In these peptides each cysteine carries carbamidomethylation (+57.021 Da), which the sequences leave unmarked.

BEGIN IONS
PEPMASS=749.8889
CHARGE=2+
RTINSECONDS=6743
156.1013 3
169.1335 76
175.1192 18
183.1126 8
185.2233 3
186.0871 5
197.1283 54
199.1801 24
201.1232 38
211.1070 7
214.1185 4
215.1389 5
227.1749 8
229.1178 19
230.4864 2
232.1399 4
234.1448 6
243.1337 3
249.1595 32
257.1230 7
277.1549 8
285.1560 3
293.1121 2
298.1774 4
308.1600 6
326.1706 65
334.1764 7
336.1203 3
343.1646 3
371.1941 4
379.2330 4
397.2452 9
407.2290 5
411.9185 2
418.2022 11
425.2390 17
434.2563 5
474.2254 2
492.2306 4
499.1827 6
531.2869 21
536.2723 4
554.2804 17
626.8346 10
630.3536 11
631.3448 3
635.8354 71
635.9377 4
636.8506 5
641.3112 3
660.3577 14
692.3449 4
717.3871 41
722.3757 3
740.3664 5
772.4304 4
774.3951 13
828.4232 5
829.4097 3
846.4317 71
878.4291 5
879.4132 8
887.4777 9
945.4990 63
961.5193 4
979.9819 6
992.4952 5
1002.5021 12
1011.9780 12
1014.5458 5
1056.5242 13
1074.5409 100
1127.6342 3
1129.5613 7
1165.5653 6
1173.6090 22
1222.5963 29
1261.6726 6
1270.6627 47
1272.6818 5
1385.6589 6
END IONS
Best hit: EVPVEVESVINER (0.99)
Calculated monoisotopic mass: 1497.7675 Da
Explained intensity: 70%
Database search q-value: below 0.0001
Source protein: DNA polymerase I (polA, O67779)
Residues: 558-570
Taxon: Aquifex aeolicus
Neutral mass: 1497.763 Da
Fragment assignments: 1074.5409 is y9, 169.1335 is internal VP-CO, 846.4317 is y7, 635.8354 is y11++, 326.1706 is b3, 945.4990 is y8, 197.1283 is internal VP, 1270.6627 is y11, 717.3871 is y6, 201.1232 is a2, 1173.6090 is y10, 531.2869 is y4, 229.1178 is b2, 175.1192 is y1, 425.2390 is b4, 554.2804 is b5, 1056.5242 is y9-H2O, 630.3536 is y5, 418.2022 is y3, 626.8346 is y11-H2O++, 397.2452 is a4, 211.1070 is b2-H2O, 308.1600 is b3-H2O, 407.2290 is b4-H2O, 828.4232 is y7-H2O, 536.2723 is b5-H2O, 298.1774 is a3, 641.3112 is internal PVEVES, 829.4097 is y7-NH3
Probable co-eluting peptide: IYGYDINPESISK/2 at m/z 749.88, with 234.1448 is y2, 277.1549 is b2, 334.1764 is b3, 660.3577 is y6, 774.3951 is y7, 887.4777 is y8, 1002.5021 is y9, 1165.5653 is y10, 1222.5963 is y11, 1385.6589 is y12

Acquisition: The sample under study is from Aquifex aeolicus. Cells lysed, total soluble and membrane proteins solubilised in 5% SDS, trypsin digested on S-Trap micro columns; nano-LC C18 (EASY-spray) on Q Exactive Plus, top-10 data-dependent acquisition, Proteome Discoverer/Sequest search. Enzyme: trypsin. Fragmentation | HCD.